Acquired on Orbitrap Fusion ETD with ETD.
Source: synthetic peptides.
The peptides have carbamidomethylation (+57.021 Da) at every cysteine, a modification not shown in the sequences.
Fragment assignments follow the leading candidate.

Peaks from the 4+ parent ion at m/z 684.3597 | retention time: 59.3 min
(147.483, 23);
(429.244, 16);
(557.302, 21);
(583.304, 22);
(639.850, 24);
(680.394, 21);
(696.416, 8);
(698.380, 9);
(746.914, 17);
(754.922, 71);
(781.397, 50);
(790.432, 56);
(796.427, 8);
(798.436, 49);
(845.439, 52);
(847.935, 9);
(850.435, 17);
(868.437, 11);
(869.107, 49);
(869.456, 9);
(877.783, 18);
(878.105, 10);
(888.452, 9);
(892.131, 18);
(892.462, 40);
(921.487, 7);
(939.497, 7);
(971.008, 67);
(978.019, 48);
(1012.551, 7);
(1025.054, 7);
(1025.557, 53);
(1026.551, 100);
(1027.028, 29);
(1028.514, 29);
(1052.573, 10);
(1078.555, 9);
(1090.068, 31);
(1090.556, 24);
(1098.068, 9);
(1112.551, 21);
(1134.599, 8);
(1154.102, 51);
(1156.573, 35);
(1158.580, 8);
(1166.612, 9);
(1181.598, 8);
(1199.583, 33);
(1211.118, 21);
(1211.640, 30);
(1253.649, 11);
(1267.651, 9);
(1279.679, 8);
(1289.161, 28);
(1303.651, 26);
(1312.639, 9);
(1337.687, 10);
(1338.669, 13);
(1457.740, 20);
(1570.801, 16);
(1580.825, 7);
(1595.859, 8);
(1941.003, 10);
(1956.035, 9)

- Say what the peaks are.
  696.42 y6, 939.50 y8, 680.39 z6, 583.30 z10^2, 639.85 z11^2, 746.91 z13^2, 790.43 z14^2, 847.94 z15^2, 921.49 z16^2, 978.02 z17^2, 1090.07 z19^2, 1154.10 z20^2, 1211.12 z21^2, 869.11 z23^3, 429.24 c4, 557.30 c5, 781.40 c7, 1156.57 c10, 1457.74 c13, 1570.80 c14, 850.44 c15^2, 1941.00 c17, 971.01 c17^2, 1028.51 c18^2, 1134.60 c20^2, 1253.65 c22^2, 1289.16 c23^2, 796.43 z7+1, 1166.61 z10+1, 1956.04 z17+1

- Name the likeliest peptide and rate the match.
  LSPNQSHLFDSLTLELQDVITHAR - 0.99

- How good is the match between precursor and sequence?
  The calculated m/z is 684.3594, so the error is +0.4 ppm.